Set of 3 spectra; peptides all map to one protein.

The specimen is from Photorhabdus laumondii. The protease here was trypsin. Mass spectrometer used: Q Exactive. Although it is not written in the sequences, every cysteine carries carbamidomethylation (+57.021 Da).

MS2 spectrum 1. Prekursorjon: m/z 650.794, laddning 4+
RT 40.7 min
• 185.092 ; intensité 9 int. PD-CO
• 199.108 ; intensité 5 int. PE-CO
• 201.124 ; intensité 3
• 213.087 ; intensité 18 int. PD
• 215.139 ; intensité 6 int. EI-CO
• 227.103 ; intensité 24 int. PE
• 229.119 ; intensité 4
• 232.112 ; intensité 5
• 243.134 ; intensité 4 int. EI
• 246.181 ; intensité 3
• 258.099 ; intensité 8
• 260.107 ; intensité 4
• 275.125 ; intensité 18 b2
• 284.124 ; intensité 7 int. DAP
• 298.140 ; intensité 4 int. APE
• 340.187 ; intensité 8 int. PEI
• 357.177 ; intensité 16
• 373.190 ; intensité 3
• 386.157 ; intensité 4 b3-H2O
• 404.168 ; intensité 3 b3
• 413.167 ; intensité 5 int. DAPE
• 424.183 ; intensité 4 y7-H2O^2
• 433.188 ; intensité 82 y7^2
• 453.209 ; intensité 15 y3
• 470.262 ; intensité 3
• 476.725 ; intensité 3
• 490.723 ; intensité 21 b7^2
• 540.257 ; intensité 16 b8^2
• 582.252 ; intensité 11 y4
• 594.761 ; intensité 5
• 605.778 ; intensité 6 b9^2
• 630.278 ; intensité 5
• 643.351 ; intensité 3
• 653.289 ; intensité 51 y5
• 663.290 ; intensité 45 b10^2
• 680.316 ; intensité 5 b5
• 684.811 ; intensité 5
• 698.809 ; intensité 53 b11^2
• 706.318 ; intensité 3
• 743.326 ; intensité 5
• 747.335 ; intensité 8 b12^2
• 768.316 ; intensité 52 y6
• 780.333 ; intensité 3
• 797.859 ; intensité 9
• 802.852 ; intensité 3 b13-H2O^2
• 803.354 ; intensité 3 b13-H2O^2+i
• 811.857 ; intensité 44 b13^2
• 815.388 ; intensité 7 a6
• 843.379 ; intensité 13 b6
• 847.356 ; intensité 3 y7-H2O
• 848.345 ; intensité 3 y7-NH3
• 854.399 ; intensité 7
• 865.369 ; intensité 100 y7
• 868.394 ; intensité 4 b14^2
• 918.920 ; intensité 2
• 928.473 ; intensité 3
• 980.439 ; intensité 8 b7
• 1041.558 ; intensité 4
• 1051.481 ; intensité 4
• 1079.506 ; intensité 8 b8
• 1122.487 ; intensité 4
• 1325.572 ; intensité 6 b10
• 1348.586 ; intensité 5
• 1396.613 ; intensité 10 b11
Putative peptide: HHEYLYHVMDAPEIPDAEYDR
Estimated probability: 99%

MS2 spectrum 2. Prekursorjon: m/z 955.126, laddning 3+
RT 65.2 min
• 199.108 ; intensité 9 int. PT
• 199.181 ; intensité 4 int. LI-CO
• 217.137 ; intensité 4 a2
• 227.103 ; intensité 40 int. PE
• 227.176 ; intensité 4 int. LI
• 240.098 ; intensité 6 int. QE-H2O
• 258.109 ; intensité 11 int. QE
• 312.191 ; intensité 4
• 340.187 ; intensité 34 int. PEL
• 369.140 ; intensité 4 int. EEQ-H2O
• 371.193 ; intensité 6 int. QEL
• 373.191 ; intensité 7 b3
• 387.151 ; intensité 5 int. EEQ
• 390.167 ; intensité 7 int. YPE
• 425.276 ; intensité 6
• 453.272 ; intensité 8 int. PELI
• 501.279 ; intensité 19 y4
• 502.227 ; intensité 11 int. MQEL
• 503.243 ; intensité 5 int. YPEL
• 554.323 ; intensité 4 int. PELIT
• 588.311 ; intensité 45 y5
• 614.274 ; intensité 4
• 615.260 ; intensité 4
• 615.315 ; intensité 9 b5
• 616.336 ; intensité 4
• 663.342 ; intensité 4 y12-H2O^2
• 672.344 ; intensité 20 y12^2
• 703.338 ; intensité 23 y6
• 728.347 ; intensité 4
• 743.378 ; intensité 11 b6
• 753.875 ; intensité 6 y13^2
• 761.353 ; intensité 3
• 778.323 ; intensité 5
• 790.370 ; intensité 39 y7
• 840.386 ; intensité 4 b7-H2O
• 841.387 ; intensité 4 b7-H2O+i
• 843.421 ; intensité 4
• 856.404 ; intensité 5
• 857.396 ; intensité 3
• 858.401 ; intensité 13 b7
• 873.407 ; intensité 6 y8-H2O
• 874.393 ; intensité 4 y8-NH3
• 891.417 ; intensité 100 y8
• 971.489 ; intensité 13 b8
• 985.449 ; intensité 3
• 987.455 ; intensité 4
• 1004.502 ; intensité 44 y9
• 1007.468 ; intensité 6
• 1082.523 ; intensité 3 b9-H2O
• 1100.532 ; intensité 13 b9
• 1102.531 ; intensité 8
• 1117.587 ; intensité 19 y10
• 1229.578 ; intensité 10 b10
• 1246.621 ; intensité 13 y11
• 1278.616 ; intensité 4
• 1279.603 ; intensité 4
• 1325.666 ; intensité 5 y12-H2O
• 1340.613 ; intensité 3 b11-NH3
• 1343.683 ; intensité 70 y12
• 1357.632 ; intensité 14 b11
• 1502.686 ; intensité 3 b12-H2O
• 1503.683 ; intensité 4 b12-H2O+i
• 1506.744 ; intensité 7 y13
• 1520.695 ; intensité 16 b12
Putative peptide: LMQELQDLEEQYPELITSDSPTQR
Estimated probability: 99%

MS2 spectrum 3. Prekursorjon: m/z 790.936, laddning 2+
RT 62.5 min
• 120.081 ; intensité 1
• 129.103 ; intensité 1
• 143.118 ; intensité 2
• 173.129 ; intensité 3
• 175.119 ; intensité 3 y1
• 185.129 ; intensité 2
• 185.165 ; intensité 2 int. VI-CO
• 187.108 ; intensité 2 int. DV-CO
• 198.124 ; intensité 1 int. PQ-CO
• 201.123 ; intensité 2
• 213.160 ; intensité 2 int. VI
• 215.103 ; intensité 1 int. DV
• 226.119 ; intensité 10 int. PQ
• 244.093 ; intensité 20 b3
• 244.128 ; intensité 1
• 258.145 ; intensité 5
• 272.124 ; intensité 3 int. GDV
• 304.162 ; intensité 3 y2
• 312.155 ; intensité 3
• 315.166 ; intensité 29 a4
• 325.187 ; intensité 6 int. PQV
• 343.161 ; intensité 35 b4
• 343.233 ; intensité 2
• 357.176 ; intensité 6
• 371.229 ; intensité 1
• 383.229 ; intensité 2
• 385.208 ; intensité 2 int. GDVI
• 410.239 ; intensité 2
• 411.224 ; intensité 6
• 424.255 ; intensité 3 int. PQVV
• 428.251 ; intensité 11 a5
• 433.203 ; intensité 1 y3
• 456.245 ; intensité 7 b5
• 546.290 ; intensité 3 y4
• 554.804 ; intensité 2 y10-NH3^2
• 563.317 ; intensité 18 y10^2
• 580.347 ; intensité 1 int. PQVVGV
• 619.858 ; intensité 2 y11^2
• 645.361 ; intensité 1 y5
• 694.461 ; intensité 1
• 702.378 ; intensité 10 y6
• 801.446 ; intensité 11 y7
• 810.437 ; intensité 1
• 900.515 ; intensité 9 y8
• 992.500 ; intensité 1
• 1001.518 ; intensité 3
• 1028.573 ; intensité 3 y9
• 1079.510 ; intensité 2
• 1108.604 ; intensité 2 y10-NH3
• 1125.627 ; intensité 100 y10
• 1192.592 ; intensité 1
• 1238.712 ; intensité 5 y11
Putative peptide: AGDVIPQVVGVLEER
Estimated probability: 99%
Apparently also in the isolation window: SLGIPLDKDQLLSGVQDAFNNK (3+), giving 201.123 = b2, 258.145 = b3, 371.229 = b4, 1079.510 = y10, 1192.592 = y11

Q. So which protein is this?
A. DNA ligase (ligA, Q7MBH2).

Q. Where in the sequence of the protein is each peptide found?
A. HHEYLYHVMDAPEIPDAEYDR (17-37), LMQELQDLEEQYPELITSDSPTQR (38-61), AGDVIPQVVGVLEER (380-394).

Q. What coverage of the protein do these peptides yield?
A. 60 of 672 residues covered (9%).